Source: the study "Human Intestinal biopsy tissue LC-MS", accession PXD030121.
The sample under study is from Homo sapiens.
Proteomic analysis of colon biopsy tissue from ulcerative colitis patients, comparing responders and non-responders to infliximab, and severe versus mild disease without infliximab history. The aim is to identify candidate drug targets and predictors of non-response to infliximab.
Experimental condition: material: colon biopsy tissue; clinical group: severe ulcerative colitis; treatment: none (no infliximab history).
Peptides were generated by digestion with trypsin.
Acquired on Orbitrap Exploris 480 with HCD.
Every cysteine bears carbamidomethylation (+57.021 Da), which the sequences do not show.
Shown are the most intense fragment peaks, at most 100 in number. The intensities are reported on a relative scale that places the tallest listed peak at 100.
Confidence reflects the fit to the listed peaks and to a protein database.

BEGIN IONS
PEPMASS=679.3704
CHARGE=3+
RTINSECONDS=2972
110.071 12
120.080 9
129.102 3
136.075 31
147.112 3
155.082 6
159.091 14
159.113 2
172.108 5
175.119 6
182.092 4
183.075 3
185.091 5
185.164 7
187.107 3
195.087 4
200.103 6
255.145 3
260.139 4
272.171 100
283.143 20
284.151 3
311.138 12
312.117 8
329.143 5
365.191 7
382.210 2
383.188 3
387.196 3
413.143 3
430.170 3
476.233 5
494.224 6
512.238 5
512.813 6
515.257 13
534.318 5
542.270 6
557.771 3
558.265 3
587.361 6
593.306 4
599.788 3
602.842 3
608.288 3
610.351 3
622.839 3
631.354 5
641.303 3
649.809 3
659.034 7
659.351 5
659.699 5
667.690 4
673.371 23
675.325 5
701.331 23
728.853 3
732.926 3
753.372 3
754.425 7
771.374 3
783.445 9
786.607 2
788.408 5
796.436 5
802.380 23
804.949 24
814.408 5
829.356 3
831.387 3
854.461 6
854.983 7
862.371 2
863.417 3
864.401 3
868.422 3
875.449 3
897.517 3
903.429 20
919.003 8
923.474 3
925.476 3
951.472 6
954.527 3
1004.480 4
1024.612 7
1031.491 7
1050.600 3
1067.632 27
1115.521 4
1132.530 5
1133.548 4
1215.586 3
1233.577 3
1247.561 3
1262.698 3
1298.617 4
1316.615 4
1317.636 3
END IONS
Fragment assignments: y1 175.119 | y4 587.361 | y9 1067.632 | y9(2+) 534.318 | y10(2+) 602.842 | y11(2+) 631.354 | y13(2+) 754.425 | y14(2+) 804.949 | y16(2+) 919.003 | y17(2+) 954.527 | b2 200.103 | b3 329.143 | y9-17 1050.600 | y11-17(2+) 622.839 | y14-17(2+) 796.436 | b2-18 182.092 | b2-17 183.075 | b3-18 311.138 | b3-17 312.117 | b5-17 512.238 | b8-18 814.408 | b9-18 951.472 | b9-18(2+) 476.233 | a2 172.108 | prec-18(3+) 673.371 | int PGNL 382.210 | H immonium 110.071 | F immonium 120.080
Peptide: QAEVTFVGHPGNLVIK[Carbamyl]QR, fairly high, 85%; other, very low, 15%
Chemical formula: C90H146N28O26
Theoretical neutral mass: 2035.0963 Da
Error: -3.4 ppm
Intensity explained: 30%
Cleavages seen: 10 of 17
Protein: Nidogen-1 (NID1, P14543)
Residues: 519-536
Protein's organism: Homo sapiens
Neutral mass: 2035.089 Da